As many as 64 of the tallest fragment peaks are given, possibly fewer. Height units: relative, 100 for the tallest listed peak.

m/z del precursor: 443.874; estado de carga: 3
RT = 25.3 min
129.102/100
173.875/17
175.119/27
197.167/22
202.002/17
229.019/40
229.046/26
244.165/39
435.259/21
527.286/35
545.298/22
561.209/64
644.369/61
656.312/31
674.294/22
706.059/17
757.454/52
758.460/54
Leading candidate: C[+57.0215]RDELEGPEPK (0.90)
PTMs: carbamidomethylation on C1
Molecular formula: C54H88N16O21S
Matched intensity: 44%
Backbone bonds with an ion: 4 of 10
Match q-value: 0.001
Protein's organism: Homo sapiens
Measured neutral mass: 1328.600 Da
Labelled peaks: {"y2": 244.17, "y5": 527.29, "y6": 656.31, "b4": 561.21, "b5": 674.29, "y1-H2O": 129.10}

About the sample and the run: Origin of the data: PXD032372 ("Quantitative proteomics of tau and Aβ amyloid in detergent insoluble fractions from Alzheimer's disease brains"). Organism of origin: Homo sapiens. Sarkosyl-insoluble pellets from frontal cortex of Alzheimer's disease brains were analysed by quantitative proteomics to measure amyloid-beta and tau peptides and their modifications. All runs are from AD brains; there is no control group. Sample details: material: frontal cortex; clinical group: Alzheimer's disease. Proteins were proteolysed with trypsin. How were the spectra acquired? On Orbitrap Eclipse, using HCD.